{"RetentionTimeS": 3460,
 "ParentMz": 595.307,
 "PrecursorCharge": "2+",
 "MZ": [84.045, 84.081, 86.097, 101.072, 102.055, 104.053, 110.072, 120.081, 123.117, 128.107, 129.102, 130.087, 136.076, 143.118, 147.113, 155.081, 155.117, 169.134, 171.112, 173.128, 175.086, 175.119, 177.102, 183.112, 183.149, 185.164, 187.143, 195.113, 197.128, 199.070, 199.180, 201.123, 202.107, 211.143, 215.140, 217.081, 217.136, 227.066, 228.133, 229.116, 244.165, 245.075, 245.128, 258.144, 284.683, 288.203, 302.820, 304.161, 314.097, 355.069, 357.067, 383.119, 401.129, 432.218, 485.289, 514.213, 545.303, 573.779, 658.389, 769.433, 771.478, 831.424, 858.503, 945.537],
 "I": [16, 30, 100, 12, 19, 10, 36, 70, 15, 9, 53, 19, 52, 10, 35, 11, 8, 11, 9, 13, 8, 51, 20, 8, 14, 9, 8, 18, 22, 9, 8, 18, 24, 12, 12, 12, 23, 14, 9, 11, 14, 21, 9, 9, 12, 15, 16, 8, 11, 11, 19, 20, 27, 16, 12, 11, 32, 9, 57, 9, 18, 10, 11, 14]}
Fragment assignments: 175.12 y1+ +R | 304.16 y2+ +E | 432.22 y3+ +Q | 545.30 y4+ +L | 658.39 y5+ +I | 771.48 y6+ +I | 858.50 y7+ +S | 945.54 y8+ +S | 245.08 b2+ +(ac)-SD | 227.07 b2-H2O+ | 314.10 b3-H2O+ | 401.13 b4-H2O+ | 514.21 b5-H2O+ | 102.06 a1+ | 217.08 a2+ | 84.05 immonium E-H2O | 86.10 immonium L/I | 101.07 immonium Q
Possible sequences:
#1 (ac)-SDSSIILQER [highly likely, 85%]
PTMs: acetylation on the N-terminus
Formula: C49H84N14O20
Monoisotopic mass: 1188.5986 Da
Explained intensity: 36%
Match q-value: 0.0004
Residues whose order the peaks leave open: S1-D2

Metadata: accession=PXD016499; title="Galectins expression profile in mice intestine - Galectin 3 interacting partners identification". The sample derives from Mus musculus. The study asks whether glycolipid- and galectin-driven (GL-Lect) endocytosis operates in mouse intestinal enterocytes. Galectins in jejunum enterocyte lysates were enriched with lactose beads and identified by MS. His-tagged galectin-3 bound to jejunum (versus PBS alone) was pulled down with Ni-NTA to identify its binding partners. Sample conditions: strain: C57BL/6; material: jejunum enterocytes. The protease used was trypsin. Frag. method: HCD.